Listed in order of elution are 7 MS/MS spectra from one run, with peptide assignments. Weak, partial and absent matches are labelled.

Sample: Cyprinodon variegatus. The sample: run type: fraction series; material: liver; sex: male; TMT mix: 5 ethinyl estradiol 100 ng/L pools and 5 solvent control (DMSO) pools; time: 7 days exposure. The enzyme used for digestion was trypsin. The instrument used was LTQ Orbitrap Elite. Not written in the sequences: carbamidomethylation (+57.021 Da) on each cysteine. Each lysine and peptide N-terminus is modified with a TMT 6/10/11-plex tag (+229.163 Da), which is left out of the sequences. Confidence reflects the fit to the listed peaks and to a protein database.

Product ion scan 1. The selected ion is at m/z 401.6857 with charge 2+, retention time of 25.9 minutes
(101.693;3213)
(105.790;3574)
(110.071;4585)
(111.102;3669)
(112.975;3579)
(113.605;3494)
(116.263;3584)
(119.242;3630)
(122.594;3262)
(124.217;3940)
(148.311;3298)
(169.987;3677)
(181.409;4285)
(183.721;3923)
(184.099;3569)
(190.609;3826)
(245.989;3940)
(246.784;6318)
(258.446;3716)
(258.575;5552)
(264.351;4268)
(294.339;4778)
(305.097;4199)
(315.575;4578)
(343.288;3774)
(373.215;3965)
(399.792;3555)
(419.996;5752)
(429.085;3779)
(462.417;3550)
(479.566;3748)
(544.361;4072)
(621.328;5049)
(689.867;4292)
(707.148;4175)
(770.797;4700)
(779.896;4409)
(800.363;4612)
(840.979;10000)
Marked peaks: no assignments
Match: no peptide assigned

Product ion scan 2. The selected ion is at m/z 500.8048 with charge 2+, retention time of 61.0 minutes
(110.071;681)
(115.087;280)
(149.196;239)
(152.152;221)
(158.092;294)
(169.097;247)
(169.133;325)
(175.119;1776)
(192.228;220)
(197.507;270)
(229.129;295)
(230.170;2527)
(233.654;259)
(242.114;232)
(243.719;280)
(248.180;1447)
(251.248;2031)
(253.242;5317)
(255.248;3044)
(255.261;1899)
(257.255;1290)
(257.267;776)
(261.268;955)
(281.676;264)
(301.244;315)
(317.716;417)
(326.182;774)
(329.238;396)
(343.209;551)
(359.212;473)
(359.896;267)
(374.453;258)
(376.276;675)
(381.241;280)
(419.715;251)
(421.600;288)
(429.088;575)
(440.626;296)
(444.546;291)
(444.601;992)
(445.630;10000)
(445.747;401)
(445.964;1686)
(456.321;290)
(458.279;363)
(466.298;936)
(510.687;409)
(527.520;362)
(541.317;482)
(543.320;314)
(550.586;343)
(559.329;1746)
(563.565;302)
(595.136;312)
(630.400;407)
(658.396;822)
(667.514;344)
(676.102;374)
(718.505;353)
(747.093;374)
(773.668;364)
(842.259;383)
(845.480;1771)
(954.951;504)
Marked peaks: 175.119 (y1 +R), 343.209 (y3 +PA), 543.320 (y5 +TV), 359.212 (b1 +E), 458.279 (b2 +V), 559.329 (b3 +T), 658.396 (b4 +V), 158.092 (y1-NH3), 229.129 (y2-NH3), 326.182 (y3-NH3), 541.317 (b3-H2O), 630.400 (a4), 230.170 (intact tag)
Match: EVTVPAR
Certainty: 60%
Alternatives: none of these (40%)

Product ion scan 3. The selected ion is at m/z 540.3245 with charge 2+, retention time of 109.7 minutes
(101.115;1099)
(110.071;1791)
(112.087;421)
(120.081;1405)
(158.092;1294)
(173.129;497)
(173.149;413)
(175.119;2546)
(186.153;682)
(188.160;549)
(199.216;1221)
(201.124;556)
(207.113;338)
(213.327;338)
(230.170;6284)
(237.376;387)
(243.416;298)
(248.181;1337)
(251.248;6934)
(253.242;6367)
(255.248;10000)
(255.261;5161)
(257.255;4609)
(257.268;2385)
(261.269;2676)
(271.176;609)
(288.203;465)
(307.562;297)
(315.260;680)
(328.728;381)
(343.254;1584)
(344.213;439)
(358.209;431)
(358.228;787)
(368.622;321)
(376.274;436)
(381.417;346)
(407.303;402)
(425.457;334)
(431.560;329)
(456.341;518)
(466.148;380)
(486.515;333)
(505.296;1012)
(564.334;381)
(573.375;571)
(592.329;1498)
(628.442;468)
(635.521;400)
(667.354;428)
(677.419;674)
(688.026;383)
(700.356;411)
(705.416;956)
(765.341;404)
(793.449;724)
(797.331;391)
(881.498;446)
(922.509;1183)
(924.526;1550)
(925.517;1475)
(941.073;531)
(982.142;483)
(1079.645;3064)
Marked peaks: 175.119 (y1 +R), 288.203 (y2 +L), 793.449 (y7), 358.228 (b2 +GA), 505.296 (b3 +F), 592.329 (b4 +S), 705.416 (b5 +L), 158.092 (y1-NH3), 271.176 (y2-NH3), 358.209 (y3-NH3), 564.334 (a4), 677.419 (a5), 1079.645 (parent), 112.087 (imm R-NH3), 120.081 (imm F), 230.170 (intact tag)
Match: GAFSLSLR
Certainty: 45%
Alternatives: GAFSLSIR (45%)
The I/L forms fit the peaks equally well.

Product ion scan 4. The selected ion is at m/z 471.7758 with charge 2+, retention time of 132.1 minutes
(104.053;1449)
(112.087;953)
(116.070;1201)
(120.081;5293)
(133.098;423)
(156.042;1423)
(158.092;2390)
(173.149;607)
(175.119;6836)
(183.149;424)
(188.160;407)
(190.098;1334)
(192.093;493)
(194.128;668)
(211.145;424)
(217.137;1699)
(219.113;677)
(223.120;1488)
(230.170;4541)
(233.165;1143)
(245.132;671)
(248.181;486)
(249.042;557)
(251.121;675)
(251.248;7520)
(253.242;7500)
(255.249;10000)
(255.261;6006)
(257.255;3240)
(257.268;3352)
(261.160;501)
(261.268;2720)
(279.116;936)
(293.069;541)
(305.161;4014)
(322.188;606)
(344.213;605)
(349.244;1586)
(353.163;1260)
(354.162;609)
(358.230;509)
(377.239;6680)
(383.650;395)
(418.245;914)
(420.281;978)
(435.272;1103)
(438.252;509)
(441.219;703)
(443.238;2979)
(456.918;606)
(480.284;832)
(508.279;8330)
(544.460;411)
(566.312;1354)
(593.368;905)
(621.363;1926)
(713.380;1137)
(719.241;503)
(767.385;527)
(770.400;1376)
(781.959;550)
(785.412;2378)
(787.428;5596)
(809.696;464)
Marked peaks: no assignments
Match: none found

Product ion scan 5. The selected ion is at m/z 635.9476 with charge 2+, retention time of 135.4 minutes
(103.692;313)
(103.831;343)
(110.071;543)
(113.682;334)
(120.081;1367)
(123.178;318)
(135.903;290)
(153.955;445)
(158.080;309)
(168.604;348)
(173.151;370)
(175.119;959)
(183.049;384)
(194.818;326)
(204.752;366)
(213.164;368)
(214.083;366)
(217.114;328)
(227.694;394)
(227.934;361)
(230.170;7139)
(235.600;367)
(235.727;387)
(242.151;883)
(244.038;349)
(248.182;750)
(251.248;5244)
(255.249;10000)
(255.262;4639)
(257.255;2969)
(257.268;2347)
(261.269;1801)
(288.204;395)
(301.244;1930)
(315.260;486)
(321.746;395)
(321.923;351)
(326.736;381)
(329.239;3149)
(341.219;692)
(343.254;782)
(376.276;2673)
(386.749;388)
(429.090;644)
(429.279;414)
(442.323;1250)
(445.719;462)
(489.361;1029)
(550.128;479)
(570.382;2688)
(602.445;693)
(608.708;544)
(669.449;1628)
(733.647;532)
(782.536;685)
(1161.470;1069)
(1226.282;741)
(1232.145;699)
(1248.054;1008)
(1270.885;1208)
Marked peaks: 376.276 (y1 +K), 489.361 (y2 +I), 602.445 (y3 +L), 329.239 (b1 +V), 442.323 (b2 +L), 570.382 (b3 +Q), 669.449 (b4 +V), 782.536 (b5 +L), 301.244 (a1), 1270.885 (parent), 341.219 (int LQV), 230.170 (intact tag)
Match: VLQVLIK
Certainty: 65%
Alternatives: none of these (35%)

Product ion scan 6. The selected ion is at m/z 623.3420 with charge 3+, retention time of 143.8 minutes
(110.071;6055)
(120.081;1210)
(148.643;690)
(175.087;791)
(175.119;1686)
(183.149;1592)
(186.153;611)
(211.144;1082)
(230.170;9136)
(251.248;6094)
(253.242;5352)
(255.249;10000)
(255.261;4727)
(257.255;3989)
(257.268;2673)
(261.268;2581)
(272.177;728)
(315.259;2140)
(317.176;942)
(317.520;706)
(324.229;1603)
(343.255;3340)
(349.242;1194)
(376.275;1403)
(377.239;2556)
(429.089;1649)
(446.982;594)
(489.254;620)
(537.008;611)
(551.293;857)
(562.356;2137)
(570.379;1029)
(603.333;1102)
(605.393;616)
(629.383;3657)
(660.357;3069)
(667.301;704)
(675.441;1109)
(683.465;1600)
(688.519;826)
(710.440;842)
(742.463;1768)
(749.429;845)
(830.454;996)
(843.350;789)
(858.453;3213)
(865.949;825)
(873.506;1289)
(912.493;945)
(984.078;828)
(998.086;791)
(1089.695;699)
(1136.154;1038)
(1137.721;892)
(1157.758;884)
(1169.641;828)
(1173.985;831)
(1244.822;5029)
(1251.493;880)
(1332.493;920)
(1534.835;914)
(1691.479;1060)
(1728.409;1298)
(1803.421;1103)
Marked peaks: 175.119 (y1 +R), 629.383 (y5), 742.463 (y6 +L), 873.506 (y7 +M), 377.239 (b1 +F), 603.333 (b3 +PE), 660.357 (b4 +G), 858.453 (b6 +PT), 489.254 (b7-H2O++), 349.242 (a1), 324.229 (int LPL), 110.071 (imm H), 120.081 (imm F), 230.170 (intact tag)
Match: FPEGPTHMLPLLMR
Certainty: 95%
Protein match: Proteasome activator subunit 4a (A0A3Q2CMG1)
Residues: 459-472
Organism: Cyprinodon variegatus

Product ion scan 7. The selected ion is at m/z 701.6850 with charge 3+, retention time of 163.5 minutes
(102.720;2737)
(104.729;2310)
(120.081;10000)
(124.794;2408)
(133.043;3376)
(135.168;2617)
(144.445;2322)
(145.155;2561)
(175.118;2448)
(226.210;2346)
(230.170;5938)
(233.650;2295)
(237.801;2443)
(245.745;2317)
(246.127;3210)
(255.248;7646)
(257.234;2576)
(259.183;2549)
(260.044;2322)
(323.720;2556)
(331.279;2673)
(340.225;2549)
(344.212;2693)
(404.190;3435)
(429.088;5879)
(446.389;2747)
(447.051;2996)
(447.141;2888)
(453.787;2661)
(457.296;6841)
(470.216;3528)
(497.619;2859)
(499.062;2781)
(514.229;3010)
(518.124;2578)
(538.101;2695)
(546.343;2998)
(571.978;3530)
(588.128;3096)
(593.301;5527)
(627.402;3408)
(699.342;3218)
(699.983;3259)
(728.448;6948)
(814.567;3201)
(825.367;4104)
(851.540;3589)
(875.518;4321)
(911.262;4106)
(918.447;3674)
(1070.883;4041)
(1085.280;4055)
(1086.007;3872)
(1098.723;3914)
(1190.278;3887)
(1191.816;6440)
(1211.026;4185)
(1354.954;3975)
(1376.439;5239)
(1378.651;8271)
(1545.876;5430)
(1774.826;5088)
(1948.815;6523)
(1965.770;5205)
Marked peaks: 175.118 (y1 +R), 593.301 (y5), 344.212 (b1 +N), 457.296 (b2 +L), 627.402 (b4 +IG), 728.448 (b5 +T), 875.518 (b6 +F), 120.081 (imm F), 133.043 (imm C(cam)), 230.170 (intact tag)
Match: NLIGTFMCICAPGYTR
Certainty: 85%
Alternatives: none of these (15%)
Protein match: Fibrillin-1 (A0A3Q2E0A0)
Residues: 2238-2253
Organism: Cyprinodon variegatus